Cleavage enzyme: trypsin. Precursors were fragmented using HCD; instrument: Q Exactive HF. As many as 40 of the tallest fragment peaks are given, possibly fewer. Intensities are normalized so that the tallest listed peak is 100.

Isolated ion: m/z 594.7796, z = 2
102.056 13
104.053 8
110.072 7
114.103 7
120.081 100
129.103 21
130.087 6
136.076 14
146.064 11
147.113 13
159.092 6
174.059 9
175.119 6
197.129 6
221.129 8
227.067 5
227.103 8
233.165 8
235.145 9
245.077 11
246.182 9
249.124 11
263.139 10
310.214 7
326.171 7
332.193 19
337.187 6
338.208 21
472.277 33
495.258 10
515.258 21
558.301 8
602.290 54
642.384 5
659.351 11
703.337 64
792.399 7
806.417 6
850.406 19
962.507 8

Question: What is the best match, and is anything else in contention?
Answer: [Acetyl]-MEDEAVPEVK [confident, 99%]

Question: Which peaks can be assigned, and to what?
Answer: y4 at 472.277 | y1-H2O at 129.103 | y1 at 147.113 | imm(E) at 102.056 | a1 at 146.064 | y2 at 246.182 | b1 at 174.059 | imm(M) at 104.053 | y1-NH3 at 130.087 | y6 at 642.384